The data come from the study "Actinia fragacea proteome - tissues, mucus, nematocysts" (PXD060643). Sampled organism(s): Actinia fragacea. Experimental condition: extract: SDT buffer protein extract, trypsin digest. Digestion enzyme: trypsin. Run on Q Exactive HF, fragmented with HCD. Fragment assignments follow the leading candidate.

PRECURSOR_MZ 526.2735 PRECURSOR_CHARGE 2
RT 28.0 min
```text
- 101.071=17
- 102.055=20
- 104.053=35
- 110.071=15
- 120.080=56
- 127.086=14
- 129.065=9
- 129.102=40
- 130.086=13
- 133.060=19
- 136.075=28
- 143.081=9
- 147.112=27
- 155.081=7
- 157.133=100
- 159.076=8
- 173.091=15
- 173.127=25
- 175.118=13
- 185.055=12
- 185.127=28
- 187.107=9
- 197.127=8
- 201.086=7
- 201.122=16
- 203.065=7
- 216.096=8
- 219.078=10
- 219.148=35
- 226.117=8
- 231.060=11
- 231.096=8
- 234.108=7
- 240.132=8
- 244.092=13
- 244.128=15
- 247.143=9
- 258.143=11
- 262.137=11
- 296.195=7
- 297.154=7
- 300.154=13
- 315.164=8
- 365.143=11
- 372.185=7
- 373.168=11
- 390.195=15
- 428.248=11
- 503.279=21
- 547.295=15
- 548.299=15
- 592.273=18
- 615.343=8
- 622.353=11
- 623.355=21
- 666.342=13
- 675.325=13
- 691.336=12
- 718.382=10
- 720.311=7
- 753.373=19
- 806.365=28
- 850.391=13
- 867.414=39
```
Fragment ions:
* 147.112 = y1
* 262.137 = y2
* 390.195 = y3
* 503.279 = y4
* 666.342 = y5
* 753.373 = y6
* 867.414 = y7
* 185.127 = b2
* 129.102 = y1-H2O
* 130.086 = y1-NH3
* 244.128 = y2-H2O
* 372.185 = y3-H2O
* 373.168 = y3-NH3
* 850.391 = y7-NH3
* 157.133 = a2
* 297.154 = int(LNS-H2O)
* 315.164 = int(LNS)
* 365.143 = int(NSY)
* 101.071 = immonium Q
* 136.075 = immonium Y
Ranking:
1) ALNSYLQDK: 99%
Chemical formula: C46H74N12O16; Theoretical neutral mass: 1050.5346 Da; Precursor error: -2.0 ppm; Explained intensity: 42%; Cleavages seen: 7 of 8; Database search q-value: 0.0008; Protein: Elongation factor 1-beta (LOC116294457, A0A6P8HZ19); Peptide ends: one end was not made by the enzyme